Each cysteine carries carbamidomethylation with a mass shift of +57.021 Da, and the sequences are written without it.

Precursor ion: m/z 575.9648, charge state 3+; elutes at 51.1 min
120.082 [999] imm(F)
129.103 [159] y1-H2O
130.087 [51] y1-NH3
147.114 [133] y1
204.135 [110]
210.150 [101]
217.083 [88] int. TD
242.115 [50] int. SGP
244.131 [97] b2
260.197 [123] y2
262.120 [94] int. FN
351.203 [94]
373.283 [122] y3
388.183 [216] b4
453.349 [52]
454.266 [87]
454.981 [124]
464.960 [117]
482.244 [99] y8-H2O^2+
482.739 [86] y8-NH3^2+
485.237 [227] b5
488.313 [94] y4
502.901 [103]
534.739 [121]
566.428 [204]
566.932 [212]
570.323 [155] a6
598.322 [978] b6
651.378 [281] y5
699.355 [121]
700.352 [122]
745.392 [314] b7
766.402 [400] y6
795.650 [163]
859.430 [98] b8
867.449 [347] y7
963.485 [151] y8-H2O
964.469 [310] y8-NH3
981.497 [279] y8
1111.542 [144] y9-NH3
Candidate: KDSGPLFNTDYDILK
ID confidence: 99%
Also possible: n/a
Formula: C78H120N18O26 | Calculated mass: 1724.8621 Da | Order not shown by the fragments: K1-D2, S3-G4

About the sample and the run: Sample species: Homo sapiens. Fragmentation by HCD.